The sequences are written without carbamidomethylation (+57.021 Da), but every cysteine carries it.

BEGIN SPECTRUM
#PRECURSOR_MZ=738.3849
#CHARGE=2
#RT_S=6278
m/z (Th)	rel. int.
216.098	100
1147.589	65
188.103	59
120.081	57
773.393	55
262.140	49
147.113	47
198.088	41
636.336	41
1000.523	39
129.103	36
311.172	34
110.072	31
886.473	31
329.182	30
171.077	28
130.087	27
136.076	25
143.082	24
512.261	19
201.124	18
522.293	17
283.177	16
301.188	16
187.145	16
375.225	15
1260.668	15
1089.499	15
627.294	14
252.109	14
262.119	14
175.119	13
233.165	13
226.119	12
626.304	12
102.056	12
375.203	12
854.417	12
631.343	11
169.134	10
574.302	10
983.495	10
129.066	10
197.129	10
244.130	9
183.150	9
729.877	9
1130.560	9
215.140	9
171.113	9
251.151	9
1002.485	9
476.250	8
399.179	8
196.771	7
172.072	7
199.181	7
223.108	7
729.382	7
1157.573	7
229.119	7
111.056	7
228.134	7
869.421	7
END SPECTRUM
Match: NTLFNLHNFLDK
How sure: very strong
PTMs: none
Explained intensity: 77%
Bond coverage: 10 of 11
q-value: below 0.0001
Protein match: Phosphatidylinositol-binding clathrin assembly protein (si:ch211-200p22.4, A0A8C4GE33)
Taxon: Dicentrarchus labrax
Annotation: 110.072 -> H immonium; 120.081 -> F immonium; 129.103 -> y1-H2O; 130.087 -> y1-NH3; 147.113 -> y1; 187.145 -> TL-CO internal; 188.103 -> a2; 197.129 -> TL-H2O internal; 198.088 -> b2-H2O; 201.124 -> LD-CO internal; 215.140 -> TL internal; 216.098 -> b2; 228.134 -> NL internal; 229.119 -> LD internal; 244.130 -> y2-H2O; 251.151 -> LH internal; 252.109 -> HN internal; 262.119 -> FN internal; 262.140 -> y2; 301.188 -> a3; 311.172 -> b3-H2O; 329.182 -> b3; 375.203 -> LFN internal; 375.225 -> y3; 399.179 -> HNF internal; 476.250 -> b4; 512.261 -> FNLH internal; 522.293 -> y4; 574.302 -> y9^2; 636.336 -> y5; 729.382 -> parent-H2O^2; 729.877 -> parent-NH3^2; 773.393 -> y6; 886.473 -> y7; 983.495 -> y8-NH3; 1000.523 -> y8; 1130.560 -> y9-NH3; 1147.589 -> y9; 1260.668 -> y10

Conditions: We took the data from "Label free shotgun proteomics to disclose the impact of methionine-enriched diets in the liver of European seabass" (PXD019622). Sample source (organism): Dicentrarchus labrax. Experimental condition: material: liver; time: 85 days of feeding. The enzyme used for digestion was trypsin. Measurements were performed with Q Exactive as the instrument.